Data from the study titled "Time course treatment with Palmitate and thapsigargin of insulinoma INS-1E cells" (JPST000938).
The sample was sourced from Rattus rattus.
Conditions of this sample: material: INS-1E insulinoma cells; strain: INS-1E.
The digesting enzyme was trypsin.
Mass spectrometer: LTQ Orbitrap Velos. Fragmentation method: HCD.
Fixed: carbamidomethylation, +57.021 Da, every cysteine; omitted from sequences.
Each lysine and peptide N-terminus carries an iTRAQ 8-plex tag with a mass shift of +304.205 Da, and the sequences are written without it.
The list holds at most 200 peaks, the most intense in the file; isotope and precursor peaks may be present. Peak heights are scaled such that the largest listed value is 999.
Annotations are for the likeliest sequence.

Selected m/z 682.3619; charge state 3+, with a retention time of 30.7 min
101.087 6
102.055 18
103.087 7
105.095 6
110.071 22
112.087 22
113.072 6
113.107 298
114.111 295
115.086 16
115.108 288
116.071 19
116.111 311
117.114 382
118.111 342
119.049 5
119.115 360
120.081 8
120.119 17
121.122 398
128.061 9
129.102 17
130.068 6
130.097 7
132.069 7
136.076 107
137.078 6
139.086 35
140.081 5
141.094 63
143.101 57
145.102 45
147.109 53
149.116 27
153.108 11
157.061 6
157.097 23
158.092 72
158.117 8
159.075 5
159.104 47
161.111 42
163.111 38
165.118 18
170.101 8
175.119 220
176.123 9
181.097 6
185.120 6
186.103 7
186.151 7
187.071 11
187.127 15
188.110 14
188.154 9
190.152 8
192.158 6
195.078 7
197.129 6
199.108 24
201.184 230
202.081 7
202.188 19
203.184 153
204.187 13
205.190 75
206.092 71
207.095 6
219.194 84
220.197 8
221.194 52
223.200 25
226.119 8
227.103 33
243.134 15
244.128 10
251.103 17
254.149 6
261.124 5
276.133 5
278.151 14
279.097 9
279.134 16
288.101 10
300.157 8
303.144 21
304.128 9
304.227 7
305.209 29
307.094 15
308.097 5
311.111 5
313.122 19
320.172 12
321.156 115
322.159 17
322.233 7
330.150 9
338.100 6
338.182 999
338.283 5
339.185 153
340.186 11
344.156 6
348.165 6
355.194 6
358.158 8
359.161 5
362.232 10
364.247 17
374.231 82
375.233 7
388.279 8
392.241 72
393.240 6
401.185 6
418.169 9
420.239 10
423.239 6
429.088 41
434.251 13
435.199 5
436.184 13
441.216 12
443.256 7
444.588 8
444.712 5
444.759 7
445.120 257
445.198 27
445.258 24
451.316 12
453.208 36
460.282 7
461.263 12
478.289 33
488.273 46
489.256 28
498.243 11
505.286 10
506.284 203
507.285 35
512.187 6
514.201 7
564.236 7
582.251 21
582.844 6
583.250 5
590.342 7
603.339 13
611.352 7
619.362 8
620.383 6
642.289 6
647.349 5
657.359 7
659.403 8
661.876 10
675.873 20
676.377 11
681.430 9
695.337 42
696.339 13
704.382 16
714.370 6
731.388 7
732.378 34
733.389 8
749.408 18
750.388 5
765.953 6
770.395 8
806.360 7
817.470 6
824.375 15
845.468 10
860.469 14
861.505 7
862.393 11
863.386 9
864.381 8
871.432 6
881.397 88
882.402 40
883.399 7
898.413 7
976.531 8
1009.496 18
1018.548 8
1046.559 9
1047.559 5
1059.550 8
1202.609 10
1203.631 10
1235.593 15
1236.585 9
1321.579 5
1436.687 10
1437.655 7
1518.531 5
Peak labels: 102.055 (imm E) | 112.087 (imm R-17) | 113.107 (reporter) | 114.111 (reporter) | 115.108 (reporter) | 116.111 (reporter) | 117.114 (reporter) | 118.111 (reporter) | 119.115 (reporter) | 120.119 (reporter) | 121.122 (reporter) | 136.076 (imm Y) | 137.078 (imm Y iso1) | 158.092 (y1-17) | 159.075 (internal GE-28) | 175.119 (y1) | 176.123 (y1 iso1) | 187.071 (internal GE) | 227.103 (y3^2) | 243.134 (internal EI) | 251.103 (internal DY-28) | 279.097 (internal DY) | 300.157 (internal GEI) | 305.209 (cleaved tag) | 320.172 (y2-18) | 321.156 (y2-17) | 322.159 (y2-17 iso1) | 338.182 (y2) | 339.185 (y2 iso1) | 340.186 (y2 iso2) | 348.165 (y5^2) | 358.158 (internal IED) | 364.247 (a1) | 392.241 (b1) | 393.240 (b1 iso1) | 435.199 (y3-18) | 436.184 (y3-17) | 453.208 (y3) | 478.289 (a2) | 488.273 (b2-18) | 489.256 (b2-17) | 506.284 (b2) | 507.285 (b2 iso1) | 564.236 (y4-18) | 582.251 (y4) | 582.844 (b5^2) | 583.250 (y4 iso1) | 603.339 (b3) | 611.352 (b6^2) | 619.362 (internal EKG) | 657.359 (y8^2) | 659.403 (internal PEK) | 675.873 (b7^2) | 676.377 (b7^2 iso1) | 695.337 (y5) | 696.339 (y5 iso1) | 704.382 (a4) | 714.370 (b4-18) | 732.378 (b4) | 733.389 (b4 iso1) | 770.395 (y10^2) | 806.360 (y6-18) | 824.375 (y6) | 845.468 (internal PEKGE) | 881.397 (y7) | 882.402 (y7 iso1) | 883.399 (y7 iso2)
Likeliest peptide: SNPEKGEIEDYR [0.99]
Modifications: only the fixed ones | Calculated mass: 2044.0687 Da | Precursor error: -2.3 ppm | Intensity explained: 68% | Protein match: Polyribonucleotide nucleotidyltransferase 1, mitochondrial (Pnpt1, G3V6G7) | Protein positions: 517-528 | Observed mass: 2044.064 Da | Order taken from the database: none